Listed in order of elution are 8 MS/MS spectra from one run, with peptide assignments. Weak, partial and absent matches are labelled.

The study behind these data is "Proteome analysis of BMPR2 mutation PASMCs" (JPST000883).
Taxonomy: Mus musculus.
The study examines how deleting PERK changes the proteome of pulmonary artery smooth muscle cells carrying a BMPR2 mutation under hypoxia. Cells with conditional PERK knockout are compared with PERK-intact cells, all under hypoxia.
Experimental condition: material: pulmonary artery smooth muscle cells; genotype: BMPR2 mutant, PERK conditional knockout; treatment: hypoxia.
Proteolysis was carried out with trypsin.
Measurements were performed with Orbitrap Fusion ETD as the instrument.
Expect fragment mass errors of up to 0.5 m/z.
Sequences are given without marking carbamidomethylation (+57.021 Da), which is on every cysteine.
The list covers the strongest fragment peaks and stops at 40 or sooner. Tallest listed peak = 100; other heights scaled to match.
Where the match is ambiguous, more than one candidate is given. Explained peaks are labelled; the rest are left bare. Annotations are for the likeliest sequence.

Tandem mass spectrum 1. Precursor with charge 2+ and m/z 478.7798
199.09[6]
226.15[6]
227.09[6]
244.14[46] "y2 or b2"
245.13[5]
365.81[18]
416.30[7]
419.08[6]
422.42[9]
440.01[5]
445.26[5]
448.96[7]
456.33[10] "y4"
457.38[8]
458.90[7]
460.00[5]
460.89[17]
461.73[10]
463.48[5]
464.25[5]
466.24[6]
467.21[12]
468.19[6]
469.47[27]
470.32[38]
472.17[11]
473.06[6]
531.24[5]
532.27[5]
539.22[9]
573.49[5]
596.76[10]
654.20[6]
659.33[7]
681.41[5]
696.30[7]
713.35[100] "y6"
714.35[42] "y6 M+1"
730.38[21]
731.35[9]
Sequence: RSEQVLPK, tentative or QSLRLDPK, speculative
More than one sequence is compatible with the scan.
Measured neutral mass: 955.545 Da

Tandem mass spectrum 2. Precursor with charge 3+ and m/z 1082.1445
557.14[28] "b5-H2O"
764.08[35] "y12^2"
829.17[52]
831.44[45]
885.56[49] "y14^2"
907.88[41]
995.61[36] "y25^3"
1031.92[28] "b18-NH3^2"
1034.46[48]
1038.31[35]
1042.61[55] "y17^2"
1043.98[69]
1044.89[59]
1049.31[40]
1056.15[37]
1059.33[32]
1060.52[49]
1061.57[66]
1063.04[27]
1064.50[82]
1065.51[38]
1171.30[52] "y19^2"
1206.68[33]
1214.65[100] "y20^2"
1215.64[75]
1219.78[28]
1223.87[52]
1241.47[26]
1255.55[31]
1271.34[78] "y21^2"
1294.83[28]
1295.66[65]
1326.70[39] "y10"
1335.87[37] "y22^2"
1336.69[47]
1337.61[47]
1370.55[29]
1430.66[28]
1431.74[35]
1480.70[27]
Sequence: EMSQVEISPCQADKDTVCGCKENQFQR, good
Theoretical neutral mass: 3243.4053 Da | Explained intensity: 30% | Cleavages seen: 9 of 26 | Species: Mus musculus | Measured neutral mass: 3243.412 Da

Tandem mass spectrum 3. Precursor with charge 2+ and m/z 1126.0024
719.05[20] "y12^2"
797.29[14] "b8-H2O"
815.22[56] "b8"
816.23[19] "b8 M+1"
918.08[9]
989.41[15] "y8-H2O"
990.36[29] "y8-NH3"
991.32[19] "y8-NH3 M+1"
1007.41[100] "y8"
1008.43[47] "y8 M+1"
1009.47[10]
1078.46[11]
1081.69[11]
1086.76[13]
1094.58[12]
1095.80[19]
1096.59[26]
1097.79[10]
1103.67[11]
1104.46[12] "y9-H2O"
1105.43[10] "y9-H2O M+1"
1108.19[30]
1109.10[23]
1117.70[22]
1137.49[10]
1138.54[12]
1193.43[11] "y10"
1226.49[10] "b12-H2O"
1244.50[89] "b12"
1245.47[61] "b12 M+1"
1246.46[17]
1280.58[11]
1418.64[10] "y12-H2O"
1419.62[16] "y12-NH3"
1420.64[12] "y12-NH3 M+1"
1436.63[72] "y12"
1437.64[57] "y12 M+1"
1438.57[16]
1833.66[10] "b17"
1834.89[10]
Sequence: FTGHGAEDSRADQFANEWGR, tentative
Measured neutral mass: 2249.990 Da

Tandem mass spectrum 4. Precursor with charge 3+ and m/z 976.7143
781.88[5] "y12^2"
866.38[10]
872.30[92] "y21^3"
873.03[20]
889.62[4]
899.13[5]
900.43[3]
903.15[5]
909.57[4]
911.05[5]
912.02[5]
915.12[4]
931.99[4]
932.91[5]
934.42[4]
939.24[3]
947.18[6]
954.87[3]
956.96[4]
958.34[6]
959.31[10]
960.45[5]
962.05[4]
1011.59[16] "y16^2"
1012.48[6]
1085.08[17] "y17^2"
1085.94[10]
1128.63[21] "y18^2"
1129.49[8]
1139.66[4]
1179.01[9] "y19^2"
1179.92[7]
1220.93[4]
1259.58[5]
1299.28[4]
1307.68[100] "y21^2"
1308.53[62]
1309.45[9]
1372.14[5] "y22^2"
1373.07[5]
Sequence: ANEPCTSFAECVCDDNCEKEAMYK, good
Theoretical neutral mass: 2927.1177 Da | Explained intensity: 52% | Cleavages seen: 7 of 23 | Species: Mus musculus | Measured neutral mass: 2927.121 Da

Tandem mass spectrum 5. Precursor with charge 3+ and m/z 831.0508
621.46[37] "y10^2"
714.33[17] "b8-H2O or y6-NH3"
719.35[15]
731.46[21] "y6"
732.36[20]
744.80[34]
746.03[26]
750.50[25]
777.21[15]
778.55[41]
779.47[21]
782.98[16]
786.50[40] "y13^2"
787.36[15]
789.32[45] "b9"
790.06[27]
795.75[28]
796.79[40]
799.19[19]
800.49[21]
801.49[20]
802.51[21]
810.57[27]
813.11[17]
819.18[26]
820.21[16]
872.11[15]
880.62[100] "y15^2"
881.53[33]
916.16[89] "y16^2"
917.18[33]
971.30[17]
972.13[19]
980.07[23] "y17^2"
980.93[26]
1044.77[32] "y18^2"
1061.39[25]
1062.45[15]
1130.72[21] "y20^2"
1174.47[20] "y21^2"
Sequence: SGSGDEQAGMNSEPHYLGILCIR, good
Theoretical neutral mass: 2490.1268 Da | Explained intensity: 40% | Cleavages seen: 10 of 22 | Species: Mus musculus | Measured neutral mass: 2490.131 Da

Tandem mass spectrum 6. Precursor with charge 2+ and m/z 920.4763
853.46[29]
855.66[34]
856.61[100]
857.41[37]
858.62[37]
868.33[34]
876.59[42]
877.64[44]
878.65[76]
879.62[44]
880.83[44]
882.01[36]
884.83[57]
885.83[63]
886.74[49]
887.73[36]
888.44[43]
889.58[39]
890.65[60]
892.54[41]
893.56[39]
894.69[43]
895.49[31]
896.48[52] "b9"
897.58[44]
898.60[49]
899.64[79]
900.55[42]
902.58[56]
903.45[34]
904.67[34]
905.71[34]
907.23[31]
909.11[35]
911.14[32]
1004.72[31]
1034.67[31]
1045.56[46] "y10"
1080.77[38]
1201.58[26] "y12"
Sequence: YFLSGAGVTSGCILPAAR, tentative
Measured neutral mass: 1838.938 Da

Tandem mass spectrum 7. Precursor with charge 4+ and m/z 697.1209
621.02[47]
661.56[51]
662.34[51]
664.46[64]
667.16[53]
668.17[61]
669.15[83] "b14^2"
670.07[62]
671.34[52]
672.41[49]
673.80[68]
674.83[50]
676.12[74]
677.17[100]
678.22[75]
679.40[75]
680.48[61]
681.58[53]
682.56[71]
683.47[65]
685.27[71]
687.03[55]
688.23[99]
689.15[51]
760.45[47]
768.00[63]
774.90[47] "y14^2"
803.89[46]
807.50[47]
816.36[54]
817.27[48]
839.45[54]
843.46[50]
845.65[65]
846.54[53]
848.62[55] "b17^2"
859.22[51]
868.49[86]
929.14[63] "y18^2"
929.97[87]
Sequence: KLSTAMALIGGPPVVFLDEPTTGMDPK, good
Theoretical neutral mass: 2784.4442 Da | Explained intensity: 10% | Cleavages seen: 4 of 26 | Species: Mus musculus | Measured neutral mass: 2784.454 Da

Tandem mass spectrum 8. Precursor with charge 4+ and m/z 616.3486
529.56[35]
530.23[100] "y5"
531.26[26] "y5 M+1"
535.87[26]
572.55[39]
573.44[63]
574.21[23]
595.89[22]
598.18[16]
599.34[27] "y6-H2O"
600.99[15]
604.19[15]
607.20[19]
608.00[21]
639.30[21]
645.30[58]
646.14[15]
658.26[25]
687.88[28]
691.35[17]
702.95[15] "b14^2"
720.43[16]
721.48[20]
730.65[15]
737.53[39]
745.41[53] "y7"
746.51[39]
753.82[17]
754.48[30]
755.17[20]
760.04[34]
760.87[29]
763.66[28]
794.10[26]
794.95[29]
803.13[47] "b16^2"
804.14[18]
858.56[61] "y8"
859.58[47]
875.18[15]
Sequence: IAVSKPNGPLADLQSLLQSGAQVR, good
Theoretical neutral mass: 2461.3653 Da | Explained intensity: 27% | Cleavages seen: 4 of 23 | Species: Mus musculus | Measured neutral mass: 2461.365 Da